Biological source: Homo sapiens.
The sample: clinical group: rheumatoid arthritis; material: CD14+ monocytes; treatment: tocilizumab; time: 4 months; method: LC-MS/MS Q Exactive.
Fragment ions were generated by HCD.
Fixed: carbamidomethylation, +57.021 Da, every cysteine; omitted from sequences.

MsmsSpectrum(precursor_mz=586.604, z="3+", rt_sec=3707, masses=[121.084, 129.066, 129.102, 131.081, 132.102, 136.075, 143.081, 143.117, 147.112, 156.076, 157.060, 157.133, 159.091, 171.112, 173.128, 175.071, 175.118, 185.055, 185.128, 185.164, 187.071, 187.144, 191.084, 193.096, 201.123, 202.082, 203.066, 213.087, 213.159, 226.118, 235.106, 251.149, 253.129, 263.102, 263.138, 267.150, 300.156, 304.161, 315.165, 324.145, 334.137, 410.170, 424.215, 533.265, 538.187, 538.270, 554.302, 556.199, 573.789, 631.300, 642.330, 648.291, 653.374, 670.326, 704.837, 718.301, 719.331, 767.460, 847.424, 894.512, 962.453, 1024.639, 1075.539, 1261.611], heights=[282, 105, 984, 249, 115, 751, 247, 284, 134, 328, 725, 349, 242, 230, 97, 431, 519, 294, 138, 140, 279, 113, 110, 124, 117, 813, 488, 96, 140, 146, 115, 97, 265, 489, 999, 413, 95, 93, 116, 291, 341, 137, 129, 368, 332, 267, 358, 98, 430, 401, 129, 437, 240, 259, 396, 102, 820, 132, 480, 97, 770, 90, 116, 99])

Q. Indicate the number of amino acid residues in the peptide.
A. Number of residues: 15.

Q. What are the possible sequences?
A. SDFFDALDKADETQR
Certainty: near certain

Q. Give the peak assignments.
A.
- 175.071: a2
- 175.118: y1
- 185.055: b2-H2O
- 203.066: b2
- 300.156: internal-DAL
- 315.165: internal-DKA
- 334.137: internal-FDA
- 410.170: internal-DFF
- 424.215: y7++
- 533.265: y4
- 538.270: y9++
- 573.789: y10++
- 631.300: y11++
- 648.291: y5
- 704.837: y12++
- 719.331: y6
- 847.424: y7
- 962.453: y8
- 1075.539: y9
- 1261.611: y11